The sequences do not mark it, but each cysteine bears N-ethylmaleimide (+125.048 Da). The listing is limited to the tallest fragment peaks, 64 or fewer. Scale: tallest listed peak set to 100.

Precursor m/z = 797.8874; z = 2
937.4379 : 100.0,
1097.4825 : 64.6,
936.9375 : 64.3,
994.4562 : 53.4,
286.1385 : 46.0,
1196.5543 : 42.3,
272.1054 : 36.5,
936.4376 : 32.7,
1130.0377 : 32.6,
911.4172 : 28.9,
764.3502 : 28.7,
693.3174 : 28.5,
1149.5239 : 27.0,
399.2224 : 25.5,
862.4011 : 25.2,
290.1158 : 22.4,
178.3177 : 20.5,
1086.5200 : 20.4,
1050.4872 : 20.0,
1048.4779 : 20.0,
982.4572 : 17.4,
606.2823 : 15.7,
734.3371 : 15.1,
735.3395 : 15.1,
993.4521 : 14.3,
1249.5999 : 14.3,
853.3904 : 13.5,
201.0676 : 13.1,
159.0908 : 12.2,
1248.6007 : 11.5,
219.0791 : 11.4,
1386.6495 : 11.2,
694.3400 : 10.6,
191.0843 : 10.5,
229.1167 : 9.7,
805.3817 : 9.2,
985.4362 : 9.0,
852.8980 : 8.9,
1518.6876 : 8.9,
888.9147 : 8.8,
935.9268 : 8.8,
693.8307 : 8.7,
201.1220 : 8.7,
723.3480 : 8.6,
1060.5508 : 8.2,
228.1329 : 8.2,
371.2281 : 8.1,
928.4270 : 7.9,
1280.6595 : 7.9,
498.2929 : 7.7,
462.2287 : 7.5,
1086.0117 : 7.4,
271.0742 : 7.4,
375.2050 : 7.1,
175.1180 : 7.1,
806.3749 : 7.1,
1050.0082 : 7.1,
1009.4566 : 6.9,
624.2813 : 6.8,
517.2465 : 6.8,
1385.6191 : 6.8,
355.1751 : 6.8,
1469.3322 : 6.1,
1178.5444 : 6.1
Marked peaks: 462.23 y6; 606.28 y8; 693.32 y9; 764.35 y10; 911.42 y11; 982.46 y12; 1097.48 y13; 1196.55 y14; 229.12 b2; 286.14 b3; 399.22 b4; 498.29 b5; 1178.54 y14-H2O; 201.12 a2; 371.23 a4
Candidate: DLGLVDAFASGSGGGSGK (0.99)
Modified residues: none | Formula: C67H107N19O26 | Measured neutral mass: 1593.760 Da | Residues whose order the peaks leave open: D1-L2, G11-S12, G13-K18
Probable second peptide in the scan: MSALNPAWMHVTWGAGGSTQER [z=3] - 175.12 y1; 219.08 b2; 290.12 b3; 734.34 y7; 805.38 y8; 862.40 y9; 1048.48 y10; 1149.52 y11; 1248.60 y12

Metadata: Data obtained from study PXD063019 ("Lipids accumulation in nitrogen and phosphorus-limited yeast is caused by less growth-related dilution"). Organisms in this study: Yarrowia lipolytica and Rhodotorula toruloides. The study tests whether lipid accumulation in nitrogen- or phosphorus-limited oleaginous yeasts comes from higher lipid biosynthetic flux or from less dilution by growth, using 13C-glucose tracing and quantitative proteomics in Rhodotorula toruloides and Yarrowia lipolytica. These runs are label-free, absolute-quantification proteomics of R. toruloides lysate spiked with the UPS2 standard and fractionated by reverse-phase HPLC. Protease: trypsin. For these spectra the fragmentation method was HCD.